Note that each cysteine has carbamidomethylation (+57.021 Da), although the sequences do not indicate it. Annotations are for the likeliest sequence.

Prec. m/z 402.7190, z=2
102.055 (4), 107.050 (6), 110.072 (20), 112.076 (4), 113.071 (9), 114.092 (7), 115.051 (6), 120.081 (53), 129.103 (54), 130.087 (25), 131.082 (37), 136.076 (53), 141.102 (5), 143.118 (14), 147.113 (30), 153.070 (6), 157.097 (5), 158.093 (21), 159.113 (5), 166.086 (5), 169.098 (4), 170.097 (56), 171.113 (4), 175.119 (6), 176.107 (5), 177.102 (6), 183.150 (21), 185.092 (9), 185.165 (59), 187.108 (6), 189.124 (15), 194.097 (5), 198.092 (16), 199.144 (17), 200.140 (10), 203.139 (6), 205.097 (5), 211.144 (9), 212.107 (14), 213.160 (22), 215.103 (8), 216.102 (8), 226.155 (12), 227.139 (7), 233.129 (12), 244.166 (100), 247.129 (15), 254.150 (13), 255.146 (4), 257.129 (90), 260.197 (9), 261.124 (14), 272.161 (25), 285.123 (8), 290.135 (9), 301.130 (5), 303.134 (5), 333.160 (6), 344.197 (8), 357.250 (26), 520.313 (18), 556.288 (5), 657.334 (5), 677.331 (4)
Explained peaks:
129.103: y1-H2O
130.087: y1-NH3
147.113: y1
185.092: b2-H2O
226.155: y2-H2O
227.139: y2-NH3
244.166: y2
357.250: y3
Proposed sequence: TTMNLPK (prob. 90%)
PTMs: none; Molecular formula: C34H61N9O11S; Error: +2.9 ppm; Matched intensity: 24%; Protein: Regulator of microtubule dynamics protein 2 (RMDN2, A0A9L0SAR5); Protein positions: 35-41; Organism: Equus caballus; Neutral mass: 803.423 Da; Residues whose order the peaks leave open: T1-N4

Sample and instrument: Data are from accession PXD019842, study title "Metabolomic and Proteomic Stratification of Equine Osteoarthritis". Sample origin: Equus caballus. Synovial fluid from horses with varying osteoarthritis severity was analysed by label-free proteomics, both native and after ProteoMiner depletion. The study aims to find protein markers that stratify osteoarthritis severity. Sample details: material: synovial fluid; extract: ProteoMiner depleted. Protease used: trypsin. Instrument: Q Exactive.